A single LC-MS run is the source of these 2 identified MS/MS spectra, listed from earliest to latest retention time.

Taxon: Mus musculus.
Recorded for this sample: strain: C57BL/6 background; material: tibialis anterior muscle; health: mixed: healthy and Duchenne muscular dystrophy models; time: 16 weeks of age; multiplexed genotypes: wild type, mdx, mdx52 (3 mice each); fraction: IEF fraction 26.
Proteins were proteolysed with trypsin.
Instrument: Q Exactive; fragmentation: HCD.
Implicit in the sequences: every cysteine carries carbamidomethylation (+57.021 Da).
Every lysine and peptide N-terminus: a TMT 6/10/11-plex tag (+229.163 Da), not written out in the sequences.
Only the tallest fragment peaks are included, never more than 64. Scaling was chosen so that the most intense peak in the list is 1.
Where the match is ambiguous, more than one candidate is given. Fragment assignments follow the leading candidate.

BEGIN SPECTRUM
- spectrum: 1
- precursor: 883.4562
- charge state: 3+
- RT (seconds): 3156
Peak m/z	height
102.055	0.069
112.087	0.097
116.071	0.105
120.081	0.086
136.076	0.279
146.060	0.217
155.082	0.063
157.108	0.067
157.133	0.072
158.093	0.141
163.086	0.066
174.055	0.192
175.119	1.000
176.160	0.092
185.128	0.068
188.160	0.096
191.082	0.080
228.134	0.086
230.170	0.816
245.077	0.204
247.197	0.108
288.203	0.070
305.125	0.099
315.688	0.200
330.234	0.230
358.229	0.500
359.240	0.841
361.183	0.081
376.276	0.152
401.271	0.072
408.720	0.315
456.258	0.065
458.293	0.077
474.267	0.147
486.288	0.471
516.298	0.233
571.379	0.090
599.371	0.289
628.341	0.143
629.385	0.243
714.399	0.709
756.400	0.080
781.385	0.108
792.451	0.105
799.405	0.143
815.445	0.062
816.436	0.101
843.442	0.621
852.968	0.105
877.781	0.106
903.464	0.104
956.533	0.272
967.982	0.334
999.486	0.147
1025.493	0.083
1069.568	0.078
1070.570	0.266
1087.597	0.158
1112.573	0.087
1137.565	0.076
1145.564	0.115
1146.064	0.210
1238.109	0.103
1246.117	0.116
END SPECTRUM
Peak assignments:
175.119,y1+
359.240,y3+
230.170,intact tag
714.399,b4+
843.442,b5+
358.229,b1+
486.288,b2+
967.982,y17++
408.720,y7++
599.371,b3+
956.533,b6+
1070.570,b7+
330.234,a1+
1146.064,y20++
245.077,internal DE
315.688,y5++
474.267,y4+
999.486,y9-NH3+
799.405,y7-NH3+
158.093,y1-NH3+
1145.564,b18++
781.385,y14-NH3++
877.781,parent-NH3+++
903.464,y16++
816.436,y7+
305.125,internal NW(kyn)
112.087,R-NH3 immonium
571.379,a3+
1112.573,y10-NH3+
228.134,internal LN
1025.493,y18++
458.293,a2+
157.133,internal AL-CO
288.203,y2+
102.055,E immonium
185.128,internal AL
157.108,y1-H2O+
456.258,y4-H2O+
815.445,a5+
Shortlist:
1) QQLDELNW(kyn)STALAEGERDALR, fairly high, 85%

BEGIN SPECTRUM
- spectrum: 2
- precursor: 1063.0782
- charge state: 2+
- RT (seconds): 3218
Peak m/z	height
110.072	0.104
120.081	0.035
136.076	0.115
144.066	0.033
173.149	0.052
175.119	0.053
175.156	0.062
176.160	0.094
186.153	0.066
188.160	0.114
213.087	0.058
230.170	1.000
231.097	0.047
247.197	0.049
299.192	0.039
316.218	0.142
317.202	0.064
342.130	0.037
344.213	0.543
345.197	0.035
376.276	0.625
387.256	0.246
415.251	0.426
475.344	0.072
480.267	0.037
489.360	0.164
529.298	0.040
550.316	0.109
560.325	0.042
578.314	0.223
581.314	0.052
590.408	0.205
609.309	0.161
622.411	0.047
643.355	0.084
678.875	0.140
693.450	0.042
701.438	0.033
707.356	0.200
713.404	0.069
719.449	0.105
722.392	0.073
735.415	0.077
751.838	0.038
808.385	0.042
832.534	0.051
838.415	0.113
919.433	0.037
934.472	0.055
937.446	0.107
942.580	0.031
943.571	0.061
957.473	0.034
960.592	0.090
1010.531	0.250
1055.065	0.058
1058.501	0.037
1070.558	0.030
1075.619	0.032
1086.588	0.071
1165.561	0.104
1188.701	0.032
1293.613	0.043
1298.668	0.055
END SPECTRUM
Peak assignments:
230.170,intact tag
376.276,y1+
344.213,b1+
415.251,b2+
387.256,a2+
578.314,b3+
590.408,y3+
707.356,b4+
489.360,y2+
316.218,a1+
136.076,Y immonium
550.316,a3+
937.446,b6+
719.449,y4+
1165.561,b8+
960.592,y6+
943.571,y6-NH3+
213.087,internal E(me)S-H2O
832.534,y5+
231.097,internal E(me)S
1293.613,b9+
919.433,b6-H2O+
701.438,y4-H2O+
1188.701,y8+
1075.619,y7+
942.580,y6-H2O+
Shortlist:
1) NAYEE(me)SLDQLETLK, fairly high, 85%